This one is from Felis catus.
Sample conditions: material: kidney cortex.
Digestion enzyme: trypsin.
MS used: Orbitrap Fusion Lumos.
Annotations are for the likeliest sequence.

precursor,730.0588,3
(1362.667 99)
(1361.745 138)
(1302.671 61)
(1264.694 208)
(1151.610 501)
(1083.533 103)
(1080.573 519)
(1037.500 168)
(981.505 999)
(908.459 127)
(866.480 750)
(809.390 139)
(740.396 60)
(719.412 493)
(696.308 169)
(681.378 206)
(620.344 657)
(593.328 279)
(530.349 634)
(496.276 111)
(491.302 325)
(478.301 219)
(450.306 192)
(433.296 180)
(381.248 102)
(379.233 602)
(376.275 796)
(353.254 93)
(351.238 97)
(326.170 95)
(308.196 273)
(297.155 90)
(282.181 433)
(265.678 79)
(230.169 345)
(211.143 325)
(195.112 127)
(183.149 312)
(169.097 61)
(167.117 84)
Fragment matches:
376.275 → y1
530.349 → y3
230.169 → cleaved tag
681.378 → y11-H2O++
433.296 → y2
696.308 → b6
1037.500 → b9
809.390 → b7
908.459 → b8
1362.667 → b12
326.170 → internal-VEP
297.155 → internal-PAQ
265.678 → y3++
Leading candidate: [+42.0106]-SNPFAHLVEPLDPAQPGK[+229.1629] (0.90)
Mods: acetylation on the N-terminus and a TMT 6/10/11-plex tag on K18; Elemental formula: C97[13C]4H155N24[15N]O29; Monoisotopic mass: 2187.1527 Da; Mass error: +0.9 ppm; Matched intensity: 28%; Bond coverage: 8 of 17; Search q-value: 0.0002; Source protein: Iron-responsive element-binding protein 1 (ACO1, A0ABI7X6T6); Taxon: Felis catus; Observed mass: 2187.155 Da